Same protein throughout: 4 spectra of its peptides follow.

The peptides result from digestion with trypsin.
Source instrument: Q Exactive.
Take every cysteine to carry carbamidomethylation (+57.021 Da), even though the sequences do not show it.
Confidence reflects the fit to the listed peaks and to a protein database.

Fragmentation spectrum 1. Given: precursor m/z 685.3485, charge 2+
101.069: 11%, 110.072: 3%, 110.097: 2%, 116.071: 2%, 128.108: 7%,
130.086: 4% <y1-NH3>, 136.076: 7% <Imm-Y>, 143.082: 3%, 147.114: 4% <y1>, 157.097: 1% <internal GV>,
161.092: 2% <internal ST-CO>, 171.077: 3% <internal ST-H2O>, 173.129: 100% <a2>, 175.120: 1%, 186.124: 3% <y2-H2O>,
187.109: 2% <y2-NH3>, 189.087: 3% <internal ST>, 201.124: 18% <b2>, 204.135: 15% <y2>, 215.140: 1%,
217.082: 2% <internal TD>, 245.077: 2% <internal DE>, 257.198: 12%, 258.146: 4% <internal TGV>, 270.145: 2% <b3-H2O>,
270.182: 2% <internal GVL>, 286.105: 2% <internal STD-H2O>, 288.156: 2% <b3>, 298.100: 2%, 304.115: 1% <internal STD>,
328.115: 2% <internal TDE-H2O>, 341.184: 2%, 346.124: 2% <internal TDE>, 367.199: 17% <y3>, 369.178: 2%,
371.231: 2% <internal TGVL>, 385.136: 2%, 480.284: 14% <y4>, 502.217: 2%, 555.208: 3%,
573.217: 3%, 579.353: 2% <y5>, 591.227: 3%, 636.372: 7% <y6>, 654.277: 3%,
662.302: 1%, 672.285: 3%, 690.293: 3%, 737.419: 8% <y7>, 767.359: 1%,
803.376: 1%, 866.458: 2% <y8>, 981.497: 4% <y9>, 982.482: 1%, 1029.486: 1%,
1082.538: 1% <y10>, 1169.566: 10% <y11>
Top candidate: TVSTDETGVLYGK
Reliability: confident
Other possibilities: nothing close

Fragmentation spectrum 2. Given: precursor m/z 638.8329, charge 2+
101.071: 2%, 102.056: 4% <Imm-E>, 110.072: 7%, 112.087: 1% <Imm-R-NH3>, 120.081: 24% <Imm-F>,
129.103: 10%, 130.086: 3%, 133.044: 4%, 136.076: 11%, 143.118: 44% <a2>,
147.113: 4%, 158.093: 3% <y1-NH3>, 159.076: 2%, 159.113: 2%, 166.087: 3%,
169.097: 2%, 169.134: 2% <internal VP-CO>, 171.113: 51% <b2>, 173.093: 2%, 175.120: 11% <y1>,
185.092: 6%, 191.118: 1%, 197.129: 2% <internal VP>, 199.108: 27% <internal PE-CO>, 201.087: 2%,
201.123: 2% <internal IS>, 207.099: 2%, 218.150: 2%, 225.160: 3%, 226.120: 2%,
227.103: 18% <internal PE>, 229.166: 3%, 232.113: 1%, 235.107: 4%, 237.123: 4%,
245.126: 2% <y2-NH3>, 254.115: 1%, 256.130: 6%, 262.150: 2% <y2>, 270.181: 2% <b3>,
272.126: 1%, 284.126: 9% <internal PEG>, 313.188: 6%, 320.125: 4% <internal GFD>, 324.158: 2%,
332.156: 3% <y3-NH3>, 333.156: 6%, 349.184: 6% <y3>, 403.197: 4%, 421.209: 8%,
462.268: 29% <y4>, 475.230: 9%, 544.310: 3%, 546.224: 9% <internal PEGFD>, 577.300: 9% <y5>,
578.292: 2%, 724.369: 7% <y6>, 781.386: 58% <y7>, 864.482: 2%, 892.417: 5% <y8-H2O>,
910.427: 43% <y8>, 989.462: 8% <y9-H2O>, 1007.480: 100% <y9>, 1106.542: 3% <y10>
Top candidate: AVVPEGFDISSR
Reliability: confident
Other possibilities: nothing close

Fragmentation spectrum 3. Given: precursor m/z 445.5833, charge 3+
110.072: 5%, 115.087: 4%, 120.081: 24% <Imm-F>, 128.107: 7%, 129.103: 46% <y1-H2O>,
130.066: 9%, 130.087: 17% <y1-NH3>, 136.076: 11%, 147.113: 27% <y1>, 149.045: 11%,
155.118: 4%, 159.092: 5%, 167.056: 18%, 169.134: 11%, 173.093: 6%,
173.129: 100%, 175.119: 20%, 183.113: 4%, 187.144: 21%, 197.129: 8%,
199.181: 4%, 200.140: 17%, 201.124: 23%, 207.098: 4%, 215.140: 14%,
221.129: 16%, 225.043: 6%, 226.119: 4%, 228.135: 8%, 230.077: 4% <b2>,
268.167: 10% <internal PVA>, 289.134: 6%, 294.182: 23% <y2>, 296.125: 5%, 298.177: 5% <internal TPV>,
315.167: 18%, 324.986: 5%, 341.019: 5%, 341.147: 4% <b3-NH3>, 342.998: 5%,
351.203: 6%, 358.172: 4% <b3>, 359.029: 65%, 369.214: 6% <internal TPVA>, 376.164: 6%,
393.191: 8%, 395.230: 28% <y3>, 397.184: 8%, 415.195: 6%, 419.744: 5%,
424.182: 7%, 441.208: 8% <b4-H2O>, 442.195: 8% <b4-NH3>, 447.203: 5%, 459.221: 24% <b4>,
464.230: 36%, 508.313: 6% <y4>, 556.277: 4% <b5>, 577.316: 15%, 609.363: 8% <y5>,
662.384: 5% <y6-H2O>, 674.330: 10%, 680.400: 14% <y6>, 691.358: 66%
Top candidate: NDKTPVATITFK
Reliability: confident
Other possibilities: nothing close
Further peaks fit a co-eluting peptide: SINIASMR/2 at m/z 446.24, with y1 175.119, b2 201.124, b3 315.167, y3 393.191, y4 464.230, y5 577.316, y6 691.358

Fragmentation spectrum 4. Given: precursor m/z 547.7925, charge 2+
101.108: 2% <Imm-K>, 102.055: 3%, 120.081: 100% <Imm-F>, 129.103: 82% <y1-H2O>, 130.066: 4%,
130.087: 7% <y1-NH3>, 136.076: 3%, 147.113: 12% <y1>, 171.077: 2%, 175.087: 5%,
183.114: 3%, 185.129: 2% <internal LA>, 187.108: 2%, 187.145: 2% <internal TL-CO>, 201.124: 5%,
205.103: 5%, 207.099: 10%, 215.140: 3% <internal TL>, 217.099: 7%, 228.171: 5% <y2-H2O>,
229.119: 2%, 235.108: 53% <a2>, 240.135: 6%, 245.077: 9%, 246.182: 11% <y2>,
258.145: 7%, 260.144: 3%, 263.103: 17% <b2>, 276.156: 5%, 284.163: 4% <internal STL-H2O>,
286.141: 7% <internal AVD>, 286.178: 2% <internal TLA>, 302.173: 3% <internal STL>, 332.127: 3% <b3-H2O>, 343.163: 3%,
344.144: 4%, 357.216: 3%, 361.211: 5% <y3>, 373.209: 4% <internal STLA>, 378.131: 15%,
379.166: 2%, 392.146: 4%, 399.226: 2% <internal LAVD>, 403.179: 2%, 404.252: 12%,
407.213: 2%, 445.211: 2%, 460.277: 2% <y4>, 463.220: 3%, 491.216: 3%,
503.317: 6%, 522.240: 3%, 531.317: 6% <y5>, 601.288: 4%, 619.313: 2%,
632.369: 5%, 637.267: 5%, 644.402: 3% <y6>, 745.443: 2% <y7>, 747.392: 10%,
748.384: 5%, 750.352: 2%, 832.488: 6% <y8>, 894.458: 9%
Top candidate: DFSTLAVDVK
Reliability: confident
Other possibilities: nothing close
Further peaks fit a co-eluting peptide: MKFDDLFDEVKEK/3 at m/z 548.61, with b2 260.144, y2 276.156, y3 404.252, b3 407.213, y4 503.317, b4 522.240, b5 637.267, y6 747.392, b6 750.352, y7 894.458

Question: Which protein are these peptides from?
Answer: FecR protein domain-containing protein (HMPREF9195_01861, A0AA87TEE5, Treponema medium).

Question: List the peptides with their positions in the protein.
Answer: NDKTPVATITFK (48-59), DFSTLAVDVK (546-555), AVVPEGFDISSR (774-785), TVSTDETGVLYGK (911-923).

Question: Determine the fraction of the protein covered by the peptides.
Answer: Residues covered: 47; residues in the protein: 923; coverage: 5%.